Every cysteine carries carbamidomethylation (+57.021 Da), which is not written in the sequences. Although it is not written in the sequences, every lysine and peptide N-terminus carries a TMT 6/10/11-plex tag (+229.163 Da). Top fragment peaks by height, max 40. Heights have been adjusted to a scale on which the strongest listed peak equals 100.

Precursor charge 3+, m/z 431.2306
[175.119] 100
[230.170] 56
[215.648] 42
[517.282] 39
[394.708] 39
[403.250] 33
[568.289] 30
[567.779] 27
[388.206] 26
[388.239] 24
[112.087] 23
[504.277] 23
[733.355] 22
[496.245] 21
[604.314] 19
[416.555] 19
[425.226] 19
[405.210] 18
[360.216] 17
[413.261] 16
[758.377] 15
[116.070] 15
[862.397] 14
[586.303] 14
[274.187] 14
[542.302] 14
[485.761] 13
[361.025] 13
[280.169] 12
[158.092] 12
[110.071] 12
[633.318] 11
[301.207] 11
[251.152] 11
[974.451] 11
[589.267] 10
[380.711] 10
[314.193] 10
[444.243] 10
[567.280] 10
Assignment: RDGTEVTER
Conf.: confident
Mods: only the fixed ones; Calculated monoisotopic mass: 1290.6731 Da; Mass error: -2.4 ppm; Explained intensity: 39%; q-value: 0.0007; Protein: Collagen alpha-1(XVII) chain (Col17a1, Q07563); Position in protein: 9-17; Protein's organism: Mus musculus; Neutral mass: 1290.670 Da; Stretches of unproven order: R1-D2, G3-T4, T7-E8
Explained peaks:
112.087	R-NH3 immonium
158.092	y1-NH3
175.119	y1
230.170	whole tag
251.152	b2++
394.708	b5++
405.210	y3
425.226	p-H2O+++
444.243	b6++
485.761	b7-H2O++
504.277	y4
633.318	y5

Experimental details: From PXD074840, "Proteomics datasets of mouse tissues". Source organism: Mus musculus. Sample conditions: strain: C57BL/6N; sex: male and female mixed in TMT set. Protein cleavage by trypsin. Instrument: Orbitrap Exploris 240, HCD.